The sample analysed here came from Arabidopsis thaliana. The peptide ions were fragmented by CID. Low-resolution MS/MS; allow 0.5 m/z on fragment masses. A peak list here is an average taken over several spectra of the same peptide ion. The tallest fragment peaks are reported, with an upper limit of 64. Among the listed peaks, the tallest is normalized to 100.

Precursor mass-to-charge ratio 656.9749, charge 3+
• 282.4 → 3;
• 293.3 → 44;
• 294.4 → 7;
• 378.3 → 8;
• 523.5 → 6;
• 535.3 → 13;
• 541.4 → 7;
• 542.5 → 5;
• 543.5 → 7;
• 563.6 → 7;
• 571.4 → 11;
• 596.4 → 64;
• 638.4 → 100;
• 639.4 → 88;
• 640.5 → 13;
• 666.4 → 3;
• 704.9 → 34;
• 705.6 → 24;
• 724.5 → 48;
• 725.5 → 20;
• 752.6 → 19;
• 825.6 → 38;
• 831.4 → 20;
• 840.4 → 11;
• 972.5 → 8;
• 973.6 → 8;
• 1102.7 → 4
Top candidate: [Dimethyl]-QRSS[Phospho]PADFFTYLASDK[Dimethyl]
How sure: 75%
Other candidates: [Dimethyl]-QRS[Phospho]SPADFFTYLASDK[Dimethyl] 15%
Positional isomers that this scan does not fully resolve.
Species: Arabidopsis thaliana
Labelled peaks (first sequence): y5-H2O (543.5), b11 2+ (704.9), y6 (724.5), y6 isotope (725.5), b12-H2O 2+ or b7-H3PO4 (752.6), y7 (825.6), b14-H2O 2+ (831.4), b14 2+ (840.4), y8 (972.5), y9-NH3 (1102.7)